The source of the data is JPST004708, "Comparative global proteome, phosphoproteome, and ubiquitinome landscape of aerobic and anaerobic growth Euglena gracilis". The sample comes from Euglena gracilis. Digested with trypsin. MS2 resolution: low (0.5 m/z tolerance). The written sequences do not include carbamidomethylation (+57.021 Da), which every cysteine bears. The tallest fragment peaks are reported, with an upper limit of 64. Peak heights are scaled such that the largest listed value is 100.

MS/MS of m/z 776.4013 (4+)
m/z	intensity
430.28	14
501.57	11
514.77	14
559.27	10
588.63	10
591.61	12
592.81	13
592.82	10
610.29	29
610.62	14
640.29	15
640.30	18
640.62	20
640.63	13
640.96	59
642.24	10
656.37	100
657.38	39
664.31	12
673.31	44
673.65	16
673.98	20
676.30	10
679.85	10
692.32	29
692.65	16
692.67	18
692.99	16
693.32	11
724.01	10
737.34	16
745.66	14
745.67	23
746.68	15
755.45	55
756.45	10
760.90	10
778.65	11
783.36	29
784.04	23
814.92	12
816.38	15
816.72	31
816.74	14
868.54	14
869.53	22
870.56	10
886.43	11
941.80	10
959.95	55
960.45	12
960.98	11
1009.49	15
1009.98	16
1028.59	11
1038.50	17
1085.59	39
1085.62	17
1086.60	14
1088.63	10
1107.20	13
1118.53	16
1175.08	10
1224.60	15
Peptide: MRVAEVFHGRLAMLCM[Oxidation]VGCIVPELLGK
How sure: 40%
Could also be: M[Oxidation]RVAEVFHGRLAMLCMVGCIVPELLGK (prob. 30%); MRVAEVFHGRLAM[Oxidation]LCMVGCIVPELLGK (prob. 20%)
These differ only in where the modification sits.
Neutral mass: 3101.576 Da
Identified fragments (top candidate):
  430.28 y4
  559.27 y5
  656.37 y6
  657.38 y6 M+1
  673.31 b17+++
  755.45 y7
  756.45 y7 M+1
  816.72 b21+++
  868.54 y8 or y15++
  886.43 b15++
  959.95 b16++
  1009.49 b17++ or b9-H2O
  1028.59 y9
  1038.50 y18++ or b18++
  1085.59 y10